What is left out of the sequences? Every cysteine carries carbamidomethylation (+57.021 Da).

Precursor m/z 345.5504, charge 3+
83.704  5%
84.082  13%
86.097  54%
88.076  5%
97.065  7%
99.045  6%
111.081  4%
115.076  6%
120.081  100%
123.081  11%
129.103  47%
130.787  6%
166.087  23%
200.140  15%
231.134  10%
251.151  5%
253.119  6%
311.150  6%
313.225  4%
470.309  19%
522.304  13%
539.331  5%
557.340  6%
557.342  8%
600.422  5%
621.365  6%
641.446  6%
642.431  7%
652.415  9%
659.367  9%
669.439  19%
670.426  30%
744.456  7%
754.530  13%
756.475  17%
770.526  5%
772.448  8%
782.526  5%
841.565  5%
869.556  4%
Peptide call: KALSRLISF (high, 98%)
PTMs: none; Formula: C48H83N13O12; Precursor error: +0.9 ppm; Share of listed intensity explained: 56%; Backbone bonds with an ion: 5 of 8; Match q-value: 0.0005; Taxon: Homo sapiens; Measured neutral mass: 1033.629 Da
Fragment ions:
83.704  5% none
84.082  13% immonium K-NH3
86.097  54% immonium L/I
88.076  5% none
97.065  7% none
99.045  6% none
111.081  4% none
115.076  6% none
120.081  100% immonium F
123.081  11% none
129.103  47% none
130.787  6% none
166.087  23% y1
200.140  15% b2
231.134  10% none
251.151  5% none
253.119  6% y2
311.150  6% none
313.225  4% b3
470.309  19% LSRL internal
522.304  13% none
539.331  5% b5-NH3
557.340  6% none
557.342  8% none
600.422  5% none
621.365  6% none
641.446  6% a6
642.431  7% none
652.415  9% b6-NH3
659.367  9% none
669.439  19% b6
670.426  30% none
744.456  7% none
754.530  13% a7
756.475  17% none
770.526  5% none
772.448  8% none
782.526  5% b7
841.565  5% a8
869.556  4% b8

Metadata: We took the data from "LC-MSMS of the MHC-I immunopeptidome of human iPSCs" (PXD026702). Sample organism: Homo sapiens. The study profiles MHC class I-presented peptides of human induced pluripotent stem cells to find pluripotency-associated peptides that could serve as shared tumor-specific antigens. Three iPSC lines were analysed either untreated or after interferon gamma treatment to raise MHC-I levels, each in two technical injections. Peptides analyzed as is, no protease digest. For these measurements the instrument was Q Exactive HF.